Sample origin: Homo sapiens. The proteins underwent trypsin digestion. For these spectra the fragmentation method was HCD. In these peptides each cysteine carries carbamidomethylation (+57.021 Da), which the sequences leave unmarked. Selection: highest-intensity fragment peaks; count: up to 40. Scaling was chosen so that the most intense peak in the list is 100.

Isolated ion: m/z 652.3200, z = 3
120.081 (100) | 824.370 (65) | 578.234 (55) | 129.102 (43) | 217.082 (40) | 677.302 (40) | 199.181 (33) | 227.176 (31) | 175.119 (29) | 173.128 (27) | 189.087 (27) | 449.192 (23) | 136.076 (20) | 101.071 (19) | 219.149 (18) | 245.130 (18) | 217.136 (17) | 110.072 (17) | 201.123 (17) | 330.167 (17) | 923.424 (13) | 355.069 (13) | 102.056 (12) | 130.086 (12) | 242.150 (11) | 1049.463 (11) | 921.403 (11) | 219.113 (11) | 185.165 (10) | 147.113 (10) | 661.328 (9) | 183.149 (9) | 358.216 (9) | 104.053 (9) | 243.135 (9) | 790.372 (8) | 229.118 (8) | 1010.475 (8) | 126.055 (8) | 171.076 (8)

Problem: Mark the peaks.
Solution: immonium E at 102.056, immonium F at 120.081, y1 at 175.119, a2 at 199.181, internal-VE-CO at 201.123, internal-AF at 219.113, b2 at 227.176, internal-VE at 229.118, internal-LE at 243.135, y3 at 449.192, y4 at 578.234, y5 at 677.302, y6 at 824.370, y8 at 1010.475

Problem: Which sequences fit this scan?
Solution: ILEAFAANDSVFVENCR
Match confidence: high

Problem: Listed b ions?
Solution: b2.

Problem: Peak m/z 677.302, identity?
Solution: Peak at m/z 677.302, assigned y5: the last 5 residues (VENCR), charge 1+.

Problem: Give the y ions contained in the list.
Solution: y1, y3, y4, y5, y6 and y8.